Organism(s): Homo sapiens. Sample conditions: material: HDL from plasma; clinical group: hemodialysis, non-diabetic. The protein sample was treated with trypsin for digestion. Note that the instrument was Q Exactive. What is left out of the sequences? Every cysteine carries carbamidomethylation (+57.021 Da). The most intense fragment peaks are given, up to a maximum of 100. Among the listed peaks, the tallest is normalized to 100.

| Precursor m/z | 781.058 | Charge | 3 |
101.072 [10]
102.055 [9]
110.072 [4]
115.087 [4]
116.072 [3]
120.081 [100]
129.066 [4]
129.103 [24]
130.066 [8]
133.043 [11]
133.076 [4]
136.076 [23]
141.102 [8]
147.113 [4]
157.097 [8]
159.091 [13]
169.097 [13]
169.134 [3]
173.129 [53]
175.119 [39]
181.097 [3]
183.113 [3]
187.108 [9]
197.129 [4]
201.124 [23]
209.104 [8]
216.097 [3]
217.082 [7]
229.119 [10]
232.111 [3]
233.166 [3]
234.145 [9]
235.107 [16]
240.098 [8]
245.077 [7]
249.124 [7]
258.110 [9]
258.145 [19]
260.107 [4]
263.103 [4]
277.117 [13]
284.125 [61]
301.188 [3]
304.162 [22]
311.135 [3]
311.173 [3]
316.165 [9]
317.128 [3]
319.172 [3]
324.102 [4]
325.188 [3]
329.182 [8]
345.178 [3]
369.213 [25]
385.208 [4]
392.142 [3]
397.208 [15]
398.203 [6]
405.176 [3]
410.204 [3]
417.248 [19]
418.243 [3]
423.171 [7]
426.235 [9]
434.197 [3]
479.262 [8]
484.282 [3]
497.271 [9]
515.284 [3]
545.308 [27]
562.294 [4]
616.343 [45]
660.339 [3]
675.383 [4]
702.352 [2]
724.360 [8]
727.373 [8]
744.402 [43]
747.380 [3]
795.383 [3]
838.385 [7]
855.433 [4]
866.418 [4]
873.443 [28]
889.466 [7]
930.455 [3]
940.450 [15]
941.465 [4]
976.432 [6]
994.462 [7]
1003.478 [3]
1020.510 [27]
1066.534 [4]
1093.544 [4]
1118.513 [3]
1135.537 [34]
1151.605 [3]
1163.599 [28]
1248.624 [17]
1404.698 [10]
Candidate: SLGASVYCVGVLDFEQAQLER
Posterior probability: 99%
Chemical formula: C102H161N27O34S
Calculated mass: 2340.1420 Da
Intensity explained: 69%
Cleavages seen: 16 of 20
Protein: Anthrax toxin receptor 2 (ANTXR2, P58335)
Protein positions: 168-188
Residues whose order the peaks leave open: S1-L2, S5-V6, Y7-C8, V9-G10
Marked peaks: 101.072 = Imm-Q | 102.055 = Imm-E | 120.081 = Imm-F | 129.066 = int. GA | 129.103 = int. VG-28 | 133.043 = Imm-C(cam) | 136.076 = Imm-Y | 157.097 = int. VG | 169.097 = int. SV-18 | 173.129 = a2 | 175.119 = y1 | 183.113 = b2-18 | 187.108 = int. SV | 201.124 = b2 | 216.097 = int. GAS | 229.119 = int. LD | 232.111 = int. CV-28 | 235.107 = int. DF-28 | 240.098 = int. EQ-18 | 249.124 = int. FE-28 | 258.110 = int. EQ | 258.145 = b3 | 260.107 = int. CV | 263.103 = int. DF | 277.117 = int. FE | 301.188 = a4 | 304.162 = y2 | 311.173 = b4-18 | 317.128 = int. CVG | 324.102 = int. YC | 329.182 = b4 | 385.208 = int. GVLD | 398.203 = b5-18 | 405.176 = int. FEQ | 417.248 = y3 | 423.171 = int. VYC | 497.271 = b6-18 | 515.284 = b6 | 545.308 = y4 | 616.343 = y5 | 660.339 = b7-18 | 727.373 = y6-17 | 744.402 = y6 | 838.385 = b8 | 855.433 = y7-18 | 873.443 = y7 | 994.462 = b10 | 1003.478 = y8-17 | 1020.510 = y8 | 1093.544 = b11 | 1118.513 = y9-17 | 1135.537 = y9 | 1248.624 = y10